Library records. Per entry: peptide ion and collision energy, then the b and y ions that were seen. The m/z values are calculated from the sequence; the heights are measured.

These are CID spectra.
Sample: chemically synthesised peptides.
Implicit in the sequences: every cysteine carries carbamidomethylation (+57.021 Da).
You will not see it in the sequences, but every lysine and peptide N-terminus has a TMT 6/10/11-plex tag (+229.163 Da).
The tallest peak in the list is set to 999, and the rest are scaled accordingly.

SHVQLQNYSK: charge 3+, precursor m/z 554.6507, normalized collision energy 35
BEGIN PEAKS
227.6342, 10 (b2++);
277.1684, 40 (b3++);
313.6892, 20 (y3++);
317.2022, 20 (b1);
341.1977, 779 (b4++);
370.7107, 20 (y4++);
376.2757, 260 (y1);
397.7397, 480 (b5++);
434.7399, 70 (y5++);
454.2611, 310 (b2);
461.7690, 999 (b6++);
463.3078, 919 (y2);
491.2820, 120 (y6++);
518.7905, 649 (b7++);
600.3221, 859 (b8++);
604.8455, 40 (y8++);
626.3711, 430 (y3);
643.8382, 80 (b9++);
673.3749, 20 (y9++);
681.3881, 240 (b4);
740.4140, 519 (y4);
794.4722, 170 (b5);
868.4726, 130 (y5);
922.5308, 50 (b6);
981.5566, 60 (y6)
END PEAKS

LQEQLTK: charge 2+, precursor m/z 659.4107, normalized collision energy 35
BEGIN PEAKS
343.2543, 539 (b1);
359.7367, 60 (y4++);
376.2757, 759 (y1);
471.3128, 569 (b2);
477.3234, 659 (y2);
488.2873, 10 (y6++);
590.4075, 519 (y3);
600.3555, 789 (b3);
718.4661, 719 (y4);
728.4140, 579 (b4);
841.4981, 529 (b5);
847.5087, 679 (y5);
942.5458, 400 (b6);
975.5672, 999 (y6)
END PEAKS

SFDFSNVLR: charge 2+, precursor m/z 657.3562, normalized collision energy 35
BEGIN PEAKS
288.2030, 10 (y2);
317.2022, 60 (b1);
387.2714, 10 (y3);
464.2707, 60 (b2);
501.3144, 20 (y4);
579.2976, 999 (b3);
588.3464, 40 (y5);
726.3660, 80 (b4);
735.4148, 979 (y6);
813.3980, 50 (b5);
850.4418, 70 (y7);
927.4410, 230 (b6);
997.5101, 90 (y8);
1026.5094, 210 (b7);
1139.5934, 160 (b8)
END PEAKS